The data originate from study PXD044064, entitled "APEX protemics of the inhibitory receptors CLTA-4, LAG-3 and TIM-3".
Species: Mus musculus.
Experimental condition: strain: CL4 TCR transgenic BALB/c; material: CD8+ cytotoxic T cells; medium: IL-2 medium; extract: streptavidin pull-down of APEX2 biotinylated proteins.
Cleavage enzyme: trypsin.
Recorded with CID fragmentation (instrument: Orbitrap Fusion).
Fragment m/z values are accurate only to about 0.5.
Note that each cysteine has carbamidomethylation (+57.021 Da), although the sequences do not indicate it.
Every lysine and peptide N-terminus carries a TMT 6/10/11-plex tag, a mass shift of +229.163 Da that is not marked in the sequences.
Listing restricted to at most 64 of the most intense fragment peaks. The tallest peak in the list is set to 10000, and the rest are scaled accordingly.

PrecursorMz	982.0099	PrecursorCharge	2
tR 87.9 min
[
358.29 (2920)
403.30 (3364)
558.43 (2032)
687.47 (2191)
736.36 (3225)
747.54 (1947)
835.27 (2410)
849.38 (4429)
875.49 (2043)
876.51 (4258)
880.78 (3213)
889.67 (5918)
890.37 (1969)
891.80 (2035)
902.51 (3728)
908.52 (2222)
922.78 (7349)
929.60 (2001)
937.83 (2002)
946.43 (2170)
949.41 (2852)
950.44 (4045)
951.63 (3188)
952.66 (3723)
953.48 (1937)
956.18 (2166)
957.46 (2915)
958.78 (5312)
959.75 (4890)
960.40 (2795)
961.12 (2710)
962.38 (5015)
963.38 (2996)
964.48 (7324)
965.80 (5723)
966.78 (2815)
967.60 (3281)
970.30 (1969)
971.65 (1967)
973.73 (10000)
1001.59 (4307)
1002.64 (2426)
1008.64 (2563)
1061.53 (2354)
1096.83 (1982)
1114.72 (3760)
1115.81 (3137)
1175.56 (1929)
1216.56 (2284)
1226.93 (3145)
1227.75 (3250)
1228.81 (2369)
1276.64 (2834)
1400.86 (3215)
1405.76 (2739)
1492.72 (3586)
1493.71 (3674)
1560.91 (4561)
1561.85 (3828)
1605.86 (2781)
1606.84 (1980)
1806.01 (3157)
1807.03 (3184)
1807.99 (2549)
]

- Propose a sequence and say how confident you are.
  QISETNVILSMDNNR
Match probability: 0.99

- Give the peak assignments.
  358.29 = b1, 403.30 = y3, 558.43 = b3, 687.47 = b4, 736.36 = y6, 849.38 = y7, 902.51 = b6, 962.38 = y8, 963.38 = y8 isotope, 1001.59 = b7, 1002.64 = b7 isotope, 1061.53 = y9, 1114.72 = b8, 1115.81 = b8 isotope, 1175.56 = y10, 1227.75 = b9, 1228.81 = b9 isotope, 1276.64 = y11, 1405.76 = y12, 1492.72 = y13, 1493.71 = y13 isotope, 1560.91 = b12, 1561.85 = b12 isotope, 1605.86 = y14, 1606.84 = y14 isotope

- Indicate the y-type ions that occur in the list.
  y3, y6, y7, y8, y9, y10, y11, y12, y13 and y14.

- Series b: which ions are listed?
  b1, b3, b4, b6, b7, b8, b9 and b12.

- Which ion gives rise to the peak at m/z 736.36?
  The m/z 736.36 peak is y6, meaning the last 6 residues (SMDNNR), charge 1+.